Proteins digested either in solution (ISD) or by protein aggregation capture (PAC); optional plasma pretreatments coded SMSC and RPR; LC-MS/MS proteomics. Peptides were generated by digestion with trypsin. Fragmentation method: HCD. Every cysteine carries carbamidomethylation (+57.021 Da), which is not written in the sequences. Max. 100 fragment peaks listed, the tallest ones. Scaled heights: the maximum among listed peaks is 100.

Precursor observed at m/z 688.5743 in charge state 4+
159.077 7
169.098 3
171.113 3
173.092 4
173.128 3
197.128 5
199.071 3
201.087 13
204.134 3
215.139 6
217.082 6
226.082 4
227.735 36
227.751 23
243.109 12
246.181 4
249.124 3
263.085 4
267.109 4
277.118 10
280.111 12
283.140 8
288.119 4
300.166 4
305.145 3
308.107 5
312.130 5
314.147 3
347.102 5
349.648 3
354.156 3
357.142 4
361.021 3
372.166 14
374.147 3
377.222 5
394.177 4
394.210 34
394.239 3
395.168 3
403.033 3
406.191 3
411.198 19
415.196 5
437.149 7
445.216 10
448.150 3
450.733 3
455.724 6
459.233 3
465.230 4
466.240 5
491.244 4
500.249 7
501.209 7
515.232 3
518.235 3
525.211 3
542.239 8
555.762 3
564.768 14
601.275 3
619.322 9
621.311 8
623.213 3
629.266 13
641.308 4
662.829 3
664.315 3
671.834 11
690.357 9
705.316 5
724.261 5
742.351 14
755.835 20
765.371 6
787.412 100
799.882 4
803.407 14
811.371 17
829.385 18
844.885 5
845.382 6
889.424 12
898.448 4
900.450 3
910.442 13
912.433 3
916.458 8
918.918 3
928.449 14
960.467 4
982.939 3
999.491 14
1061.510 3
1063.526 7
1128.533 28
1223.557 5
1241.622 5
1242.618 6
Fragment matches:
169.098 → int. PA
171.113 → int. VA
173.092 → int. AE-CO
197.128 → int. IT-H2O
199.071 → int. TN[+0.9840]-H2O
201.087 → int. AE
215.139 → int. IT
217.082 → int. TN[+0.9840]
243.109 → int. NQ
246.181 → y2+
249.124 → int. FE-CO
267.109 → int. HE
277.118 → int. FE
280.111 → int. CF-CO
283.140 → int. PAN
288.119 → int. TN[+0.9840]A
308.107 → int. CF
314.147 → int. ANQ
347.102 → int. N[+0.9840]AC
354.156 → b3-H2O+
372.166 → b3+
374.147 → int. NQM
377.222 → y3+
394.210 → y7++
395.168 → int. HEQ
406.191 → b7-H2O++
411.198 → int. PANQ
415.196 → b7++
437.149 → int. CFE
448.150 → int. TN[+0.9840]AC
455.724 → b8-H2O++
491.244 → b9-H2O++
500.249 → b9++
501.209 → b4+
542.239 → int. PANQM
555.762 → b10-H2O++
564.768 → b10++
601.275 → a5+
619.322 → y5+
621.311 → b11++
629.266 → b5+
641.308 → int. PANQMV
662.829 → b12-H2O++
671.834 → b12++
690.357 → y6+
705.316 → y12++
742.351 → b6+
755.835 → y13++
787.412 → y7+
811.371 → b7-H2O+
829.385 → b7+
844.885 → b15++
845.382 → b15++ isotope
898.448 → y8-H2O+
910.442 → b8-H2O+
916.458 → y8+
928.449 → b8+
982.939 → b17++
999.491 → b9+
1063.526 → y9+
1128.533 → b10+
1223.557 → y10+
1241.622 → b11+
1242.618 → b11+ isotope
Potential peptides: {"AYHEQLSVAEITN[+0.9840]ACFEPANQMVK": 0.95}
Elemental formula: C119H183N31O40S2 | Theoretical neutral mass: 2750.2680 Da | Intensity explained: 75% | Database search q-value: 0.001 | Residues whose order the peaks leave open: A1-H3, N13-A14, N20-Q21, V23-K24